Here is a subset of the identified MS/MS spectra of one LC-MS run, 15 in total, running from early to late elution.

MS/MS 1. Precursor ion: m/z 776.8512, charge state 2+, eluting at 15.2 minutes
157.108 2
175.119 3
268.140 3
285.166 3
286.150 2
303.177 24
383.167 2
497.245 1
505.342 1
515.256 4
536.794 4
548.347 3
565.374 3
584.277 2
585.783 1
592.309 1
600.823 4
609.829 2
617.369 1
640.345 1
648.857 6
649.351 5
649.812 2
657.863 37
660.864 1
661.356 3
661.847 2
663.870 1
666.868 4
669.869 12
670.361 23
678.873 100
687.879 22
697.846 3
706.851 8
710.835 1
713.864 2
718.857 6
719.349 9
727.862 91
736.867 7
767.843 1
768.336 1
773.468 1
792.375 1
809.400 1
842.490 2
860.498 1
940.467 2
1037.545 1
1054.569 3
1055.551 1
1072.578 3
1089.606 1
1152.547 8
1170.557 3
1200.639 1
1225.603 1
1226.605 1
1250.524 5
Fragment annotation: 175.119 y1, 303.177 y2, 515.256 y4, 548.347 b2, 1250.524 b7, 157.108 y1-H2O, 285.166 y2-H2O, 286.150 y2-NH3, 497.245 y4-H2O, 584.277 y5-H3PO4, 617.369 b3-H3PO4, 773.468 b4-H3PO4, 940.467 b5-H3PO4, 1152.547 b7-H3PO4, 727.862 prec-H3PO4^2, 767.843 prec-H2O^2, 768.336 prec-NH3^2
Match: [TMTpro]-SRS[Phospho]RS[Phospho]PDQR
Confidence: fairly high, 90%
Could also be: [TMTpro]-S[Phospho]RSRS[Phospho]PDQR (very low, 5%)
The doubt is over which residue is modified.
Matched intensity: 34%; From protein: Tight junction protein 1 (TJP1, Q07157); Residues: 311-319; Order taken from the database: S1-R2, S3-S5, P6-D7

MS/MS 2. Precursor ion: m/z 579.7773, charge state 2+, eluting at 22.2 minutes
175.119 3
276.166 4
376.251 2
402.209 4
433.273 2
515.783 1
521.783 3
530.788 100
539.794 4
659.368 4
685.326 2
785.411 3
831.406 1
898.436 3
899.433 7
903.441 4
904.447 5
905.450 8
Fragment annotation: 175.119 y1, 276.166 y2, 376.251 b1, 433.273 b2, 659.368 b4, 402.209 y4-H3PO4, 685.326 y7-H3PO4, 785.411 b6-H3PO4, 530.788 prec-H3PO4^2
Match: [TMTpro]-AGPEGS[Phospho]TR
Confidence: high, 99%
Matched intensity: 77%; From protein: Phospholipase D2 (PLD2, O14939); Residues: 150-157; Order taken from the database: P3-E4, G5-S6

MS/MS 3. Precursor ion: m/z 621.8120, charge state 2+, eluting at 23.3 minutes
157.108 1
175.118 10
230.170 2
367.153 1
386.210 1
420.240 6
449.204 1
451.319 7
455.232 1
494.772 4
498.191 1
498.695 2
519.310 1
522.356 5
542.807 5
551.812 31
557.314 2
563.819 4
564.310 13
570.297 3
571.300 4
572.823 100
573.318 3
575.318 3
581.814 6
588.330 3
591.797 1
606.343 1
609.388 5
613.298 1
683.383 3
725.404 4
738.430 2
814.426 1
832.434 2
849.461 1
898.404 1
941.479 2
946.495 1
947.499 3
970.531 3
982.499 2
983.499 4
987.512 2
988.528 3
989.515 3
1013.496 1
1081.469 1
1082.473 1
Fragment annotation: 175.118 y1, 557.314 y4, 420.240 b1, 519.310 b2, 157.108 y1-H2O, 725.404 y6-H3PO4, 588.330 b3-H3PO4, 814.426 b5-H3PO4, 970.531 b6-H3PO4, 572.823 prec-H3PO4^2, 613.298 prec-NH3^2
Match: [TMTpro]-DVS[Phospho]PERR
Confidence: high, 98%
Matched intensity: 50%; From protein: Membrane-associated guanylate kinase, WW and PDZ domain-containing protein 1 (MAGI1, Q96QZ7); Residues: 1377-1383; Order taken from the database: P4-R6

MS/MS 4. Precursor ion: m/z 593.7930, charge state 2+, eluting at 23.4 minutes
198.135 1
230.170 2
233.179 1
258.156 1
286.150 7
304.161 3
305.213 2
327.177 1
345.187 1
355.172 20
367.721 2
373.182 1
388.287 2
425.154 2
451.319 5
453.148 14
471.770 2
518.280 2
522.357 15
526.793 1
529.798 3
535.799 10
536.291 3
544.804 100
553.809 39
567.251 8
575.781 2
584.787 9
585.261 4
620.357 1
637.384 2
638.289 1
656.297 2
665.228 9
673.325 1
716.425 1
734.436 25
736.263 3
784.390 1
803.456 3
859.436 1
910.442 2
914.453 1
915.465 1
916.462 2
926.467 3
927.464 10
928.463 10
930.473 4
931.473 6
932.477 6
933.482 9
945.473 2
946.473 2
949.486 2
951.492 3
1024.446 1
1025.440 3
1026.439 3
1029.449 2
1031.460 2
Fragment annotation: 451.319 y1, 522.357 y2, 637.384 y3, 734.436 y4, 367.721 y4^2, 286.150 b2, 453.148 b3, 665.228 b5, 736.263 b6, 620.357 y3-NH3, 716.425 y4-H2O, 803.456 y5-H3PO4, 355.172 b3-H3PO4, 567.251 b5-H3PO4, 638.289 b6-H3PO4, 258.156 a2, 425.154 a3, 544.804 prec-H3PO4^2, 584.787 prec-H2O^2, 305.213 intact tag
Match: [Acetyl]-SRS[Phospho]PDAK[TMTpro]
Confidence: high, 98%
Matched intensity: 59%; From protein: CCR4-NOT transcription complex subunit 4 (CNOT4, O95628); Residues: 2-8; Order taken from the database: S1-R2

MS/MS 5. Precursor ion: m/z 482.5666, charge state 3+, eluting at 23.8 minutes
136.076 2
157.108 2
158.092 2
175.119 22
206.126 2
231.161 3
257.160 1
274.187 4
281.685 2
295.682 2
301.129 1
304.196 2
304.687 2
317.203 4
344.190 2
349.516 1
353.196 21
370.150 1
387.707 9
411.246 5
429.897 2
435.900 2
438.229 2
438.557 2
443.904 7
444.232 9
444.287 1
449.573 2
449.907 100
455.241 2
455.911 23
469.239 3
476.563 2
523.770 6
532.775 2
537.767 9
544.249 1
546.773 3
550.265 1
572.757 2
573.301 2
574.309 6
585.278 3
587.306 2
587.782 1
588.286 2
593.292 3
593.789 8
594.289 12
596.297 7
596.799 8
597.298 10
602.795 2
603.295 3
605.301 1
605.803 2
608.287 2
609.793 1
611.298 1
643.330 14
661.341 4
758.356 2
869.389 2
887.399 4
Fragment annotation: 175.119 y1, 274.187 y2, 411.246 y3, 206.126 y3^2, 574.309 y4, 231.161 b1^2, 295.682 b2^2, 353.196 b3^2, 157.108 y1-H2O, 158.092 y1-NH3, 257.160 y2-NH3, 643.330 y5-H3PO4, 758.356 y6-H3PO4, 887.399 y7-H3PO4, 344.190 b3-H2O^2, 387.707 b4-H3PO4^2, 469.239 b5-H3PO4^2, 537.767 b6-H3PO4^2, 587.306 b7-H3PO4^2, 449.907 prec-H3PO4^3, 476.563 prec-H2O^3, 301.129 int. YH, 136.076 Imm-Y
Match: [TMTpro]-REDS[Phospho]YHVR
Confidence: high, 99%
Matched intensity: 59%; From protein: Dual specificity protein kinase CLK2 (CLK2, P49760); Residues: 47-54; Order taken from the database: none

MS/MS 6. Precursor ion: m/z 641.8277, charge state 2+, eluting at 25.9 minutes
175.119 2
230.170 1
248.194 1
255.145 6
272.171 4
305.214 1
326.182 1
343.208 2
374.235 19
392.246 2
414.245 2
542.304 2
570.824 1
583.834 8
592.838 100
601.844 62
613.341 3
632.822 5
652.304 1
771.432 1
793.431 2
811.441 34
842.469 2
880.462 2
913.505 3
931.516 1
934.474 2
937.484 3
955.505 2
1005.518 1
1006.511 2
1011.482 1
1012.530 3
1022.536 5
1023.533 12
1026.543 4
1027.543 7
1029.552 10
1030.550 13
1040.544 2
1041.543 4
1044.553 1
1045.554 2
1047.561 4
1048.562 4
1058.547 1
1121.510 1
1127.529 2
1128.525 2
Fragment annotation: 175.119 y1, 272.171 y2, 343.208 y3, 414.245 y4, 542.304 y5, 613.341 y6, 811.441 y8, 1011.482 b7, 255.145 y2-NH3, 326.182 y3-NH3, 793.431 y8-H2O, 652.304 b3-H2O, 771.432 b5-H3PO4, 842.469 b6-H3PO4, 913.505 b7-H3PO4, 592.838 prec-H3PO4^2, 632.822 prec-H2O^2, 305.214 intact tag
Match: [TMTpro]-S[Phospho]PTAQAAPR
Confidence: high, 99%
Matched intensity: 48%; Order taken from the database: P2-T3

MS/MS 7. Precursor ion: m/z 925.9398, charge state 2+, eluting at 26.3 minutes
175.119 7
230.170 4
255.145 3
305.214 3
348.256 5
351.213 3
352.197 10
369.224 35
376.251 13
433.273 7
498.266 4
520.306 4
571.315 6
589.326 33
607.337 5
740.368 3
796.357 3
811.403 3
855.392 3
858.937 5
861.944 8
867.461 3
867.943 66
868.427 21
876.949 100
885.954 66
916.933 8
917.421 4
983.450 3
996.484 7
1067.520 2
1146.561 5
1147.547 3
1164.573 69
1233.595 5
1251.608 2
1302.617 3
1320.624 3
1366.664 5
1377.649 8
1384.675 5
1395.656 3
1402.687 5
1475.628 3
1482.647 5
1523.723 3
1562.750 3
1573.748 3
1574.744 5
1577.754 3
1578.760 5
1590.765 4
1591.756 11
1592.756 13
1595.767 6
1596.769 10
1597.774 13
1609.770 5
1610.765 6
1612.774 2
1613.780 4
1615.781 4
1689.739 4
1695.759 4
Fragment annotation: 175.119 y1, 369.224 y3, 498.266 y4, 740.368 y6, 811.403 y7, 868.427 y8, 996.484 y9, 1067.520 y10, 1164.573 y11, 1475.628 y14, 376.251 b1, 433.273 b2, 520.306 b3, 855.392 b6, 983.450 b7, 1482.647 b12, 255.145 y2-NH3, 351.213 y3-H2O, 352.197 y3-NH3, 1146.561 y11-H2O, 1147.547 y11-NH3, 1233.595 y12-H3PO4, 1320.624 y13-H3PO4, 1377.649 y14-H3PO4, 589.326 b4-H3PO4, 1384.675 b12-H3PO4, 348.256 a1, 876.949 prec-H3PO4^2, 916.933 prec-H2O^2, 917.421 prec-NH3^2, 305.214 intact tag
Match: [TMTpro]-AGSS[Phospho]PAQGAQNEPPR
Confidence: high, 98%
Matched intensity: 57%; From protein: Transcription factor 20 (TCF20, Q9UGU0); Residues: 556-570; Order taken from the database: Q10-N11

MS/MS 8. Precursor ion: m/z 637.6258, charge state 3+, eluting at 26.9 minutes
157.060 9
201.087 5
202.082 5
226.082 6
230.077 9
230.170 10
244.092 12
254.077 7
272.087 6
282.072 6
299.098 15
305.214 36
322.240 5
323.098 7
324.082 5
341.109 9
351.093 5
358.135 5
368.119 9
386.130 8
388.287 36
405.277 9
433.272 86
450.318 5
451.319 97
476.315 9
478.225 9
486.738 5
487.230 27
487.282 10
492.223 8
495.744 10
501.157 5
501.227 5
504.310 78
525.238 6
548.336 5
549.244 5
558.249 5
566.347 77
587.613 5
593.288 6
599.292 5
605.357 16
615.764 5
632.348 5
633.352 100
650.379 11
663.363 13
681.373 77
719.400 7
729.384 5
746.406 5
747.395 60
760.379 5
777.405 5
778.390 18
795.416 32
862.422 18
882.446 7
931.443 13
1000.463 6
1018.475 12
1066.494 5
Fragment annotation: 451.319 y1, 566.347 y2, 681.373 y3, 795.416 y4, 882.446 y5, 433.272 b1, 504.310 b2, 633.352 b3, 747.395 b4, 862.422 b5, 548.336 y2-H2O, 663.363 y3-H2O, 777.405 y4-H2O, 778.390 y4-NH3, 1066.494 y7-H3PO4, 487.282 b2-NH3, 729.384 b4-H2O, 931.443 b6-H3PO4, 1018.475 b7-H3PO4, 405.277 a1, 476.315 a2, 605.357 a3, 719.400 a4, 201.087 int. AE, 202.082 int. SN, 226.082 int. EN-H2O, 230.077 int. ND, 244.092 int. EN, 305.214 intact tag
Match: [TMTpro]-QAENDS[Phospho]SNDDK[TMTpro]
Confidence: fairly high, 95%
Matched intensity: 75%; From protein: Serrate RNA effector molecule homolog (SRRT, Q9BXP5); Residues: 314-324; Order taken from the database: none

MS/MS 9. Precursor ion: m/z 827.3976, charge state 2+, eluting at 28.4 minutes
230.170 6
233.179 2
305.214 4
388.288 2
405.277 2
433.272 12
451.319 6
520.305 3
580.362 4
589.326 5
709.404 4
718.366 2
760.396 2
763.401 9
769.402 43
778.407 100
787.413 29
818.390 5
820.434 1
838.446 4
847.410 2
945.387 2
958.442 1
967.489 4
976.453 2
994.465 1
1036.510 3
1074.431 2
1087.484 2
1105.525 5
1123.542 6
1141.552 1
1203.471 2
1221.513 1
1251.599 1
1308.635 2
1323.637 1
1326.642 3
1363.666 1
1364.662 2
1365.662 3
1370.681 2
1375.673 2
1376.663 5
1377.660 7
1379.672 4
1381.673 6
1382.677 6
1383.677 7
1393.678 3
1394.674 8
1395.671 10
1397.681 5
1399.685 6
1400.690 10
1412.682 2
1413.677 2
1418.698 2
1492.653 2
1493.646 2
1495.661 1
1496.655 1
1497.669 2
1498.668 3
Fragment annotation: 451.319 y1, 580.362 y2, 709.404 y3, 838.446 y4, 967.489 y5, 1221.513 y7, 433.272 b1, 520.305 b2, 945.387 b5, 1074.431 b6, 1203.471 b7, 820.434 y4-H2O, 1036.510 y6-H3PO4, 1123.542 y7-H3PO4, 589.326 b3-H3PO4, 718.366 b4-H3PO4, 847.410 b5-H3PO4, 976.453 b6-H3PO4, 405.277 a1, 778.407 prec-H3PO4^2, 818.390 prec-H2O^2, 305.214 intact tag
Match: [TMTpro]-QSS[Phospho]EEEEK[TMTpro]
Confidence: high, 98%
Matched intensity: 45%; From protein: Zinc transporter SLC39A7 (SLC39A7, Q92504); Residues: 274-281; Order taken from the database: none

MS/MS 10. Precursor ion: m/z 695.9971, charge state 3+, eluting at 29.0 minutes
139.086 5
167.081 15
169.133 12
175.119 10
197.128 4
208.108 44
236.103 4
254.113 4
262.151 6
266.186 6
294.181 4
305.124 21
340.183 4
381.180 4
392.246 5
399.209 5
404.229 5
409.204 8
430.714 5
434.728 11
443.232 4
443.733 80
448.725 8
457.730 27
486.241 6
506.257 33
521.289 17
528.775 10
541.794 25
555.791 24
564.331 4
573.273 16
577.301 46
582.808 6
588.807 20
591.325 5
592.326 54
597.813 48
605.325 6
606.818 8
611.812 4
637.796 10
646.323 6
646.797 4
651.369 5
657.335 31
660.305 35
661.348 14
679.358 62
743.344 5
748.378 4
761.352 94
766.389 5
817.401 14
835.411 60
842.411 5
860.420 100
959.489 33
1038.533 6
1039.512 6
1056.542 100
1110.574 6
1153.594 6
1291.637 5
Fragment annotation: 175.119 y1, 262.151 y2, 399.209 y3, 486.241 y4, 573.273 y5, 660.305 y6, 761.352 y7, 381.180 y7^2, 860.420 y8, 430.714 y8^2, 959.489 y9, 1056.542 y10, 528.775 y10^2, 1153.594 y11, 577.301 y11^2, 392.246 b1, 521.289 b2, 592.326 b3, 679.358 b4, 766.389 b5, 743.344 y7-H2O, 842.411 y8-H2O, 1038.533 y10-H2O, 1039.512 y10-NH3, 611.812 y12-H3PO4^2, 661.348 b4-H2O, 748.378 b5-H2O, 835.411 b6-H3PO4, 564.331 a3, 169.133 int. PV-CO, 197.128 int. PV, 294.181 int. PPV
Match: [TMTpro]-SEASSS[Phospho]PPVVTSSSHSR
Confidence: high, 99%
Matched intensity: 60%; From protein: Transcription factor SOX-2 (SOX2, P48431); Residues: 246-262; Order taken from the database: none

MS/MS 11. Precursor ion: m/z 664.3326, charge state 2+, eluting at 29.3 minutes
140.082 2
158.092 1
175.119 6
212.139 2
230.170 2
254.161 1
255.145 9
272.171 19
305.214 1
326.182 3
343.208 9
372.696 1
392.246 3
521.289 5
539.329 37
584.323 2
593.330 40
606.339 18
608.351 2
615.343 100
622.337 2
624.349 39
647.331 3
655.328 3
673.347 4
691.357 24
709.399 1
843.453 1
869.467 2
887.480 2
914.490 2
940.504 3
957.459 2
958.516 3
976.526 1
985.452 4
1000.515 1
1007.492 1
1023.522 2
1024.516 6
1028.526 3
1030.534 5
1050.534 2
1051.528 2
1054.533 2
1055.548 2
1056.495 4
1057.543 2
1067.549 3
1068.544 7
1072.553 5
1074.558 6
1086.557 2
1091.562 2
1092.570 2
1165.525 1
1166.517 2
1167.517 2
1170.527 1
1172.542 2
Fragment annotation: 175.119 y1, 272.171 y2, 343.208 y3, 539.329 y5, 392.246 b1, 521.289 b2, 622.337 b3, 985.452 b6, 1056.495 b7, 158.092 y1-NH3, 254.161 y2-H2O, 255.145 y2-NH3, 326.182 y3-NH3, 608.351 y6-H3PO4, 709.399 y7-H3PO4, 691.357 b4-H3PO4, 887.480 b6-H3PO4, 958.516 b7-H3PO4, 957.459 a6, 615.343 prec-H3PO4^2, 655.328 prec-H2O^2, 305.214 intact tag
Match: [TMTpro]-SETS[Phospho]PVAPR
Confidence: high, 99%
Matched intensity: 57%; From protein: Rap guanine nucleotide exchange factor 2 (RAPGEF2, Q9Y4G8); Residues: 1019-1027; Order taken from the database: P5-V6

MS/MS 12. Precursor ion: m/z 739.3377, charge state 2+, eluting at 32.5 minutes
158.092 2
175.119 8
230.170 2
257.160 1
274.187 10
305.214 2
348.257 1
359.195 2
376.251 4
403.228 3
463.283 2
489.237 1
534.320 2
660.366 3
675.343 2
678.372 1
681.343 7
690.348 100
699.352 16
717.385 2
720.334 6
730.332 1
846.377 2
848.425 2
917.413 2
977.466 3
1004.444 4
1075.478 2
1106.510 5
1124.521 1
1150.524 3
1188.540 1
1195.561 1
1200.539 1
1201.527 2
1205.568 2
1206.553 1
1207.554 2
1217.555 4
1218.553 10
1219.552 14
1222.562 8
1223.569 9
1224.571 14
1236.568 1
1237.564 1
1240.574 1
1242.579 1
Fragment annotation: 175.119 y1, 274.187 y2, 403.228 y3, 720.334 y6, 376.251 b1, 463.283 b2, 534.320 b3, 158.092 y1-NH3, 257.160 y2-NH3, 846.377 y8-H3PO4, 917.413 y9-H3PO4, 1004.444 y10-H3PO4, 660.366 b5-H3PO4, 717.385 b6-H3PO4, 848.425 b7-H3PO4, 977.466 b8-H3PO4, 1106.510 b9-H3PO4, 1205.568 b10-H3PO4, 348.257 a1, 690.348 prec-H3PO4^2, 730.332 prec-H2O^2, 305.214 intact tag
Match: [TMTpro]-ASAGS[Phospho]GMEEVR
Confidence: high, 99%
Matched intensity: 61%; From protein: Transmembrane protein 47 (TMEM47, Q9BQJ4); Residues: 2-12; Order taken from the database: G4-S5, G6-E8

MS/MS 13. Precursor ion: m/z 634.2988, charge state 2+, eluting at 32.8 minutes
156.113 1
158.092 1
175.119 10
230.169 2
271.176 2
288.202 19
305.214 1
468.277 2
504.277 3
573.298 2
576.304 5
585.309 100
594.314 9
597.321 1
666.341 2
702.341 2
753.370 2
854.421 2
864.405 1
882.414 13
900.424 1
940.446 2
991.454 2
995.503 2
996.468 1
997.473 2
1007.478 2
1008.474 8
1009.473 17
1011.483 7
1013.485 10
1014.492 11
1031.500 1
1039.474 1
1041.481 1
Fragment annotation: 175.119 y1, 288.202 y2, 504.277 y4, 468.277 b1, 597.321 b2, 158.092 y1-NH3, 271.176 y2-NH3, 573.298 y5-H3PO4, 702.341 y6-H3PO4, 666.341 b3-H3PO4, 753.370 b4-H3PO4, 882.414 b5-H3PO4, 995.503 b6-H3PO4, 585.309 prec-H3PO4^2, 305.214 intact tag
Match: [TMTpro]-YES[Phospho]SEIR
Confidence: high, 98%
Matched intensity: 65%; From protein: Protein disulfide isomerase CRELD2 (CRELD2, Q6UXH1); Residues: 68-74; Order taken from the database: S4-E5

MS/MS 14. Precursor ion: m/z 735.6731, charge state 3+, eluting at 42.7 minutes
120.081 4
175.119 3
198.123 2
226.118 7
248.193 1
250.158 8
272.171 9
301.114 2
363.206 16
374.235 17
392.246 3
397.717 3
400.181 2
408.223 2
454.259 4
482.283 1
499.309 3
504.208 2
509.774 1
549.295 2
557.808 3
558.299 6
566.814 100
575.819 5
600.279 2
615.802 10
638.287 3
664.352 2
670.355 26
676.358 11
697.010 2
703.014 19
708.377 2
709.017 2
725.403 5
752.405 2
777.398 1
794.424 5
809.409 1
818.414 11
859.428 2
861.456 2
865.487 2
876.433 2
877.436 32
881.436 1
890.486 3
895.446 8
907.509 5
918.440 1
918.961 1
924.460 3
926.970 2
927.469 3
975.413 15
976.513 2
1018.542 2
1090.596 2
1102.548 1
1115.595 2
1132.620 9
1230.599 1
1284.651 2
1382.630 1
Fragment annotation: 175.119 y1, 272.171 y2, 499.309 y4, 250.158 y4^2, 725.403 y6, 363.206 y6^2, 1230.599 y10, 615.802 y10^2, 975.413 b6, 482.283 y4-NH3, 708.377 y6-NH3, 794.424 y7-H3PO4, 397.717 y7-H3PO4^2, 907.509 y8-H3PO4, 454.259 y8-H3PO4^2, 1132.620 y10-H3PO4, 566.814 y10-H3PO4^2, 818.414 y15-H3PO4^2, 638.287 b3-H2O, 877.436 b6-H3PO4, 1102.548 b8-H3PO4, 1382.630 b10-H3PO4, 918.440 b14-H3PO4^2, 703.014 prec-H3PO4^3, 198.123 int. PQ-CO, 226.118 int. PQ, 504.208 int. PSFGD, 120.081 Imm-F
Match: [TMTpro]-S[Phospho]PSFGDPQLS[Phospho]PEARPR
Confidence: fairly high, 95%
Matched intensity: 68%; From protein: Isoform 2 of Supervillin (SVIL, O95425-2); Residues: 261-276; Order taken from the database: S1-D6, P7-S10, P11-E12, A13-R14

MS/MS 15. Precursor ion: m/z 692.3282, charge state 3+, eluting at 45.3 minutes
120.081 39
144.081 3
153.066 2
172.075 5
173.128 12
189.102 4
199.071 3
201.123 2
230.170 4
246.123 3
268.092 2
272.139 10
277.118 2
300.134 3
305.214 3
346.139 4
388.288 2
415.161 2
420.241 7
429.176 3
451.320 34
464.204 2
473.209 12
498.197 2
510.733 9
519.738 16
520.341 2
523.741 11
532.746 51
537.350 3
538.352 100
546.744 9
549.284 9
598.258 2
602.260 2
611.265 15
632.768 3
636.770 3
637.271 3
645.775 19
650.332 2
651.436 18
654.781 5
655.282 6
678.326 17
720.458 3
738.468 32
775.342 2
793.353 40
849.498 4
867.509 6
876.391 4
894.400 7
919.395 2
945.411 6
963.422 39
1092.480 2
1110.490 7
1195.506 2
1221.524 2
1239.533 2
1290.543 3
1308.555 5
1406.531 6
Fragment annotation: 451.320 y1, 538.352 y2, 651.436 y3, 738.468 y4, 867.509 y5, 420.241 b1, 549.284 b2, 678.326 b3, 793.353 b4, 894.400 b5, 520.341 y2-H2O, 720.458 y4-H2O, 849.498 y5-H2O, 775.342 b4-H2O, 876.391 b5-H2O, 963.422 b6-H3PO4, 1110.490 b7-H3PO4, 1239.533 b8-H3PO4, 1406.531 b9-H2O, 650.332 a3, 173.128 int. SL-CO, 201.123 int. SL, 277.118 int. FE, 120.081 Imm-F, 305.214 intact tag
Match: [TMTpro]-DEEDTS[Phospho]FESLSK[TMTpro]
Confidence: high, 98%
Matched intensity: 62%; From protein: TRAF family member-associated NF-kappa-B activator (TANK, Q92844); Residues: 220-231; Order taken from the database: S6-F7

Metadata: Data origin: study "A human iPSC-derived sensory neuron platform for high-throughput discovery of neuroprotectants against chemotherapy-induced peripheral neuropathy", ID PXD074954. Source species: Homo sapiens. Conditions of this sample: run type: fraction series; extract: Fe-NTA phosphopeptide enrichment; fraction: 7. Digestion was done with trypsin. Fragmentation: HCD; instrument: Orbitrap Ascend.